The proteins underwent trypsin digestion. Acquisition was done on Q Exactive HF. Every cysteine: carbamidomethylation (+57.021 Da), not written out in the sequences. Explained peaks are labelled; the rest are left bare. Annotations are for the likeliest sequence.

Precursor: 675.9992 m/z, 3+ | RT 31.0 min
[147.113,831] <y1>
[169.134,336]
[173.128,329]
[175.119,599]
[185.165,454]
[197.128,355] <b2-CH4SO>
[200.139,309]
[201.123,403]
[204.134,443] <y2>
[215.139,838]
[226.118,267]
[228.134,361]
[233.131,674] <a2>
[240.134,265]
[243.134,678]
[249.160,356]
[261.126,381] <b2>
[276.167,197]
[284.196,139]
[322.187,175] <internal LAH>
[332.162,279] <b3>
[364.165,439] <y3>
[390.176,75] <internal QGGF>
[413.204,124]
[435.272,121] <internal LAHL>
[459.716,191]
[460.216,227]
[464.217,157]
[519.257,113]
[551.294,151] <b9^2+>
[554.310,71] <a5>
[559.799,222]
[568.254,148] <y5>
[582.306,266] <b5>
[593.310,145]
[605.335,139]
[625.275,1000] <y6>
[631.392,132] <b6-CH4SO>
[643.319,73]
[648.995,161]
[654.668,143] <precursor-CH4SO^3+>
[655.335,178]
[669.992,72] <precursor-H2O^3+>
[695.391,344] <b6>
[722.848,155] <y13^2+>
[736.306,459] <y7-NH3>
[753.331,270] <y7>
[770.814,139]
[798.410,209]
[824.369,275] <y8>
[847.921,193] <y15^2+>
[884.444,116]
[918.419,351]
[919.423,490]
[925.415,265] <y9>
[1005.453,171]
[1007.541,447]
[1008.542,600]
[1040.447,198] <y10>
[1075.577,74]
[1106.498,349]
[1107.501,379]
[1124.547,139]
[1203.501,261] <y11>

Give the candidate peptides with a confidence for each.
M(+15.99)LAHLLKYDTAQGGFCGK
ID confidence: confident, 99%
Next best: none close

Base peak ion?
The signal at m/z 625.275 corresponds to y6, namely the last 6 residues (GGFCGK), charge 1+.